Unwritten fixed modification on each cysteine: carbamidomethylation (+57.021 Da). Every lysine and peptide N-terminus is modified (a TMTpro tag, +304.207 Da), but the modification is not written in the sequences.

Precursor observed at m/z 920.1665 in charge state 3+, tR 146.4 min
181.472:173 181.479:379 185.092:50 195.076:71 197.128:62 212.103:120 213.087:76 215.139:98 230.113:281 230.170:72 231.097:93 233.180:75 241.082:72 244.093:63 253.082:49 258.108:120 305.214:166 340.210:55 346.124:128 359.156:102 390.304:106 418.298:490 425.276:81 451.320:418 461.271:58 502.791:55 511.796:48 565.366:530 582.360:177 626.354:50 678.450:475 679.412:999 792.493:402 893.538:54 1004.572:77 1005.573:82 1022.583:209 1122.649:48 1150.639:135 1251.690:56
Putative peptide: LFLNETQTQEITEDIPMK
Confidence: secure
Runners-up: none
Modifications: only the fixed ones; Monoisotopic mass: 2757.4756 Da; Bonds covered: 10 of 17; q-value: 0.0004; Source protein: Isoleucine--tRNA ligase, cytoplasmic (Iars1, Q8BU30); Protein's organism: Mus musculus
Fragment annotation:
- y3, 679.41
- b2, 565.37
- b1, 418.30
- b3, 678.45
- y1, 451.32
- b4, 792.49
- internal-TQ, 230.11
- b6, 1022.58
- y2, 582.36
- whole tag, 305.21
- b7, 1150.64
- internal-TED, 346.12
- internal-QE, 258.11
- internal-TQ-18, 212.10
- a1, 390.30
- internal-ETQ, 359.16
- internal-IT, 215.14
- internal-ET, 231.10
- b6-18 13C, 1005.57
- b6-18, 1004.57
- internal-ET-18, 213.09
- internal-NE, 244.09
- internal-IT-18, 197.13
- b8, 1251.69
- y3^2, 340.21
- a7, 1122.65

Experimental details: Species in the dataset: Homo sapiens and Mus musculus. Protease used: trypsin. Fragment spectra were generated by HCD and measured on Orbitrap Eclipse.